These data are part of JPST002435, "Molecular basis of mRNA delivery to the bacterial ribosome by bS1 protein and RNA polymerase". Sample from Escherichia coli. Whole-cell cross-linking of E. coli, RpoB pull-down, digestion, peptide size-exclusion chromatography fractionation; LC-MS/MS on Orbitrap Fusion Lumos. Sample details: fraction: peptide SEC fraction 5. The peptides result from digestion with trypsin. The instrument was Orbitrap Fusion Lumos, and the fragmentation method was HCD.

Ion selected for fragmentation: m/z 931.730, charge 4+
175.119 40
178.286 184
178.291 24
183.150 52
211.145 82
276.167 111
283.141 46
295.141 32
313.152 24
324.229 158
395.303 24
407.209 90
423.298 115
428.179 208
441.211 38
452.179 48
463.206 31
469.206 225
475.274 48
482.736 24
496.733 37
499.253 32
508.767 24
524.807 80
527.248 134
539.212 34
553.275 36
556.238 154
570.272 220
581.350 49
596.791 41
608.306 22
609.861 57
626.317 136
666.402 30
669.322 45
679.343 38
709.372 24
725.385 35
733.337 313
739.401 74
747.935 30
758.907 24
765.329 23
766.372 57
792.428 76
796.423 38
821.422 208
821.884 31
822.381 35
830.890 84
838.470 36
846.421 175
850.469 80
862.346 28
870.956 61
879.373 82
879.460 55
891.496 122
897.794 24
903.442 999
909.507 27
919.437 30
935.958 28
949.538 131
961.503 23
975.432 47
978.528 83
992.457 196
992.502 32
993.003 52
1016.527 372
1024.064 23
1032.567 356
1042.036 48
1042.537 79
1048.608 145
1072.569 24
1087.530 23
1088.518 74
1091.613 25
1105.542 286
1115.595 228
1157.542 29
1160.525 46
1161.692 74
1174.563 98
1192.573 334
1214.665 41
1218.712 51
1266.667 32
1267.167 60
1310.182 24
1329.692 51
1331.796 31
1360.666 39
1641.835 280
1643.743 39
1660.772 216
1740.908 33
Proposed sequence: ALMM(+15.99)STNNILSPANGEPIIVPSQDVVLGLYYMTR
How sure: about even
Lower-ranked matches: ALM(+15.99)MSTNNILSPANGEPIIVPSQDVVLGLYYMTR - about even
Species: Escherichia coli
Fragment assignments (best match): y1 175.119, internal PI-CO 183.150, internal PI 211.145, y2 276.167, internal PAN 283.141, internal PSQ-H2O 295.141, internal PSQ 313.152, internal PII 324.229, y3 407.209, internal PIIV 423.298, internal PSQD 428.179, b4 463.206, internal PANGE 469.206, y8^2 508.767, internal PSQDV 527.248, y4 570.272, internal PSQDVV 626.317, y5 733.337, b7 765.329, y14^2 821.422, y6 846.421, b8-NH3 862.346, y15^2 870.956, b8 879.373, y7 903.442, b9-NH3 975.432, b9 992.457, y8 1016.527, y18^2 1032.567, b10-H2O 1087.530, b10-NH3 1088.518, b10 1105.542, y9 1115.595, b11-H2O 1174.563, b11 1192.573, y10 1214.665, y23^2 1266.667, y23^2 M+1 1267.167, y24^2 1310.182, y11 1329.692, b13 1360.666, y14 1641.835, b16-NH3 1643.743, b16 1660.772, y15 1740.908